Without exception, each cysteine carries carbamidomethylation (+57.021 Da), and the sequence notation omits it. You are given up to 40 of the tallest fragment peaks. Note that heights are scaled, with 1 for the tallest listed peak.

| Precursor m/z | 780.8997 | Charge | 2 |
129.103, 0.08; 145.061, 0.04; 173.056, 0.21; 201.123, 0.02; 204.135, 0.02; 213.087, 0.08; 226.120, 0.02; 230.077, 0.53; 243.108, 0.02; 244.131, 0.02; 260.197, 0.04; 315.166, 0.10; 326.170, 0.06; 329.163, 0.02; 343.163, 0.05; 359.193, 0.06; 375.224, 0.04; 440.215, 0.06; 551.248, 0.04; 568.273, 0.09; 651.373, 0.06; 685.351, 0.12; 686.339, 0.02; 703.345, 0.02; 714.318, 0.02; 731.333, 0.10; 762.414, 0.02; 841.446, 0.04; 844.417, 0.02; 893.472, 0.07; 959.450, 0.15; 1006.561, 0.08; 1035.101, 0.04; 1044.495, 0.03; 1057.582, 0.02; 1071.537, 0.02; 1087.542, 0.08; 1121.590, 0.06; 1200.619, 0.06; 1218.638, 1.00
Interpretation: (carb)-EGLPDLNQYLDKL
Probability: 90%
Modifications: carbamylation on the N-terminus
Monoisotopic mass: 1559.7831 Da
Precursor error: +1.1 ppm
Intensity explained: 76%
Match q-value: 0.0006
Residues whose order the peaks leave open: N7-Q8, Y9-L10, K12-L13
Matched peaks: 145.061 is a1, 173.056 is b1, 213.087 is int. PD, 230.077 is b2, 243.108 is int. NQ, 244.131 is int. DK, 260.197 is y2, 315.166 is a3, 326.170 is int. LPD, 343.163 is b3, 375.224 is y3, 440.215 is b4, 568.273 is int. PDLNQ, 651.373 is y5, 731.333 is int. PDLNQY, 893.472 is y7, 1006.561 is y8, 1121.590 is y9, 1200.619 is y10-18, 1218.638 is y10

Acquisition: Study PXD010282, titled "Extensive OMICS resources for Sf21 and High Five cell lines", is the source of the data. Species listed for the study: Spodoptera frugiperda and Trichoplusia ni. Digestion was done with trypsin. Charge deconvolution was applied to those fragments whose charge was readable.